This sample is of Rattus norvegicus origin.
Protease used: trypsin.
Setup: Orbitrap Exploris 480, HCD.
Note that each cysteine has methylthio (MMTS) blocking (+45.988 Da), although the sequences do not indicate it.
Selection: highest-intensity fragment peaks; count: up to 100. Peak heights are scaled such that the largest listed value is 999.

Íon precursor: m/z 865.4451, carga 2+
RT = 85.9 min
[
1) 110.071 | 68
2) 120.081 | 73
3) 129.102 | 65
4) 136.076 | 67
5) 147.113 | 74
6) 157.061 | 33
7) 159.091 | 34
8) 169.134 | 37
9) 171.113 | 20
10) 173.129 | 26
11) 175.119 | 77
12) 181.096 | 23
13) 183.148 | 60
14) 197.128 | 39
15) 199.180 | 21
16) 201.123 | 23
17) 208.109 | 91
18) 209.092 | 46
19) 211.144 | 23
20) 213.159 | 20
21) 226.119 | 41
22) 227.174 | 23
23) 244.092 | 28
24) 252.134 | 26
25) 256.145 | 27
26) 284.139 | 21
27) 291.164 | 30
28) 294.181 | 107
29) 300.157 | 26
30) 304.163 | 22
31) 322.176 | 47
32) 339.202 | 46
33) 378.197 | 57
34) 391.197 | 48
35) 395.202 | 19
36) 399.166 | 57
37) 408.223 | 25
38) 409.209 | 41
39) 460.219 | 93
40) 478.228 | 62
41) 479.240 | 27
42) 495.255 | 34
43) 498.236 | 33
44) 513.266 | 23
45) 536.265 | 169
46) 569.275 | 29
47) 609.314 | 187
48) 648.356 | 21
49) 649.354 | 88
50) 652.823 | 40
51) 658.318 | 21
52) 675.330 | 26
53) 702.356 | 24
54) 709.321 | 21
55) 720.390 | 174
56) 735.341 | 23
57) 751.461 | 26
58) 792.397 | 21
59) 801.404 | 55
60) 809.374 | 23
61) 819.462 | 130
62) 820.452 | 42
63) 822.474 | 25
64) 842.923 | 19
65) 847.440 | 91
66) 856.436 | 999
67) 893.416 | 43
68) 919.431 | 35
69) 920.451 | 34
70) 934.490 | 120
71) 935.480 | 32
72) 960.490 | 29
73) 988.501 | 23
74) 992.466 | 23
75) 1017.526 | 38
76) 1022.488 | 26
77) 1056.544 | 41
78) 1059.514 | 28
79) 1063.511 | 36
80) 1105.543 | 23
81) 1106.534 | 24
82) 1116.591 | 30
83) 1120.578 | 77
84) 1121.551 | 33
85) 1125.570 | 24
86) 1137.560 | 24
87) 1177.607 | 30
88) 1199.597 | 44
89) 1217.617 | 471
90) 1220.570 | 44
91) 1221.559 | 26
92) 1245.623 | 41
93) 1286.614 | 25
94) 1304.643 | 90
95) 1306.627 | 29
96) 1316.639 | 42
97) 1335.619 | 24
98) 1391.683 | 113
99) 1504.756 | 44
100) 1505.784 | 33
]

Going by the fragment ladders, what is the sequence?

With m/z 865.4451 and charge 2+, the precursor has a neutral mass of 1728.876 Da.

For the y series, read from the C-terminus and start from water plus a proton (19.018):
y1 147.113: +128.095 = K
y3 291.164: +144.051 = possibly G + S (order not shown)
y4 378.197: +87.033 = S
y5 479.240: +101.043 = T
y6 536.265: +57.025 = G
y7 649.354: +113.089 = L/I
y8 720.390: +71.036 = A
y9 819.462: +99.072 = V
y10 934.490: +115.028 = D
y11 1120.578: +186.088 = W
y12 1217.617: +97.039 = P
y13 1304.643: +87.026 = S
y14 1391.683: +87.040 = S
y15 1504.756: +113.073 = L/I
From the final y ion to the full peptide (MH+): 225.13 = possibly P + Q (order not shown)

The b series is read from the N-terminus and starts from a proton (1.007):
b2 226.119: +225.112 = possibly P + Q (order not shown)
b3 339.202: +113.083 = L/I
b5 513.266: +174.064 = tentatively S + S

From these steps alone: {225.112}LSSPWDVALGTS{144.051}K. Read L as L or I.

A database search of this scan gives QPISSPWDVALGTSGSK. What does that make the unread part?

Gap 225.112 -> QP (225.111)
Gap 144.051 -> GS (144.053)
The peptide's calculated mass is 1728.868 Da.

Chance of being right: 99%
Labelled peaks: 147.113 = y1 | 291.164 = y3 | 378.197 = y4 | 479.240 = y5 | 536.265 = y6 | 649.354 = y7 | 720.390 = y8 | 819.462 = y9 | 934.490 = y10 | 1120.578 = y11 | 1217.617 = y12 | 609.314 = y12^2+ | 1304.643 = y13 | 652.823 = y13^2+ | 1391.683 = y14 | 1504.756 = y15 | 801.404 = y16^2+ | 226.119 = b2 | 339.202 = b3 | 513.266 = b5 | 129.102 = y1-H2O | 1199.597 = y12-H2O | 1286.614 = y13-H2O | 792.397 = y16-H2O^2+ | 208.109 = b2-H2O | 209.092 = b2-NH3 | 322.176 = b3-NH3 | 408.223 = b4-H2O | 409.209 = b4-NH3 | 495.255 = b5-H2O | 893.416 = b8-H2O | 992.466 = b9-H2O | 1063.511 = b10-H2O | 1177.607 = b11-NH3 | 856.436 = p-H2O^2+ | 171.113 = internal VA | 173.129 = internal IS-CO | 183.148 = internal PI-CO | 201.123 = internal IS | 211.144 = internal PI | 256.145 = internal PW-CO | 284.139 = internal PW | 399.166 = internal PWD | 498.236 = internal PWDV | 569.275 = internal PWDVA | 159.091 = imm(W)